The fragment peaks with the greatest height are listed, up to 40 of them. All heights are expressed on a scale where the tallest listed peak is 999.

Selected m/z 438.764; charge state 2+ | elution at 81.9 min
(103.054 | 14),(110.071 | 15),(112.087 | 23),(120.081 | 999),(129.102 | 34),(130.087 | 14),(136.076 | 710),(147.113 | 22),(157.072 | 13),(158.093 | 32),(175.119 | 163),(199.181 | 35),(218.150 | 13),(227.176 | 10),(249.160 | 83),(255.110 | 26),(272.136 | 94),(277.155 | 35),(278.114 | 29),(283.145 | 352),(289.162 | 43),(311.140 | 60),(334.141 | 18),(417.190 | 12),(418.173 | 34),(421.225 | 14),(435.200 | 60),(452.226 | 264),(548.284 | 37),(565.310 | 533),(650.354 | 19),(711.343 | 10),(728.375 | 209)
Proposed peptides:
#1 LLFDAVAK	90%
PTMs: none; Calculated monoisotopic mass: 875.5117 Da; Share of listed intensity explained: 29%; Bonds covered: 3 of 7; Source protein: N-acetyltransferase domain-containing protein (A0A8R2G8H8); Location: 108-115; Protein's organism: Bombyx mori
Marked peaks: Imm-F (120.08) | y1-H2O (129.10) | y1-NH3 (130.09) | y1 (147.11) | a2 (199.18) | y2 (218.15) | b2 (227.18) | int. FDA (334.14) | y6 (650.35)

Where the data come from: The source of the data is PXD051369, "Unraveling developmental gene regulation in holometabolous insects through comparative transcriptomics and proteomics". The specimen is from Bombyx mori. The sample: material: whole animal; time: egg, freshly laid (white); stage: egg. For digestion, trypsin was used. Fragmentation was carried out by HCD, with Orbitrap Exploris 480 as the instrument.